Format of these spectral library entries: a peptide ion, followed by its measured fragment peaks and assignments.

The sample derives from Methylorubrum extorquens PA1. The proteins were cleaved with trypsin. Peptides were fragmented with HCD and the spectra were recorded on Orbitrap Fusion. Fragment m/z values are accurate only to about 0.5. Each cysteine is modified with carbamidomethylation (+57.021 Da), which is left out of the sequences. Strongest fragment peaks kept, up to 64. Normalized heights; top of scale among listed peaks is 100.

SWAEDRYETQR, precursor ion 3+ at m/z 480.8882
115.1 4
129.1 2
130.2 2
132.1 9
157.1 3 y_1-H2O
158.2 2
159.1 3 imm(W)
170.1 2
175.1 6 y_1
185.2 3
187.0 12
201.0 1
229.1 2
230.2 1
246.1 23 a_2
247.2 2
274.1 10 b_2
275.1 3
352.6 2
388.4 2
395.1 1
404.2 4 y_3
418.3 1
426.8 11 y_6++
427.7 1
446.3 2
452.0 3 y_10+++
458.6 1
462.2 1
462.9 1
472.1 1
474.6 1
484.4 25 y_7++
485.4 2
495.0 1
533.3 2
536.6 1
539.9 3 y_8-H2O++
541.1 2
549.0 11 y_8++
549.8 2
559.2 1
563.2 2
564.1 2
566.6 2
567.6 1
575.7 3
578.4 1
584.5 100 y_9++
585.6 3
594.8 1
629.5 1
647.8 1
669.1 2
677.7 3 y_10++
688.4 2
736.4 1
764.5 2
765.3 1
775.6 1
776.6 1
777.5 2
950.6 2
993.6 2
Posterior probability: 99%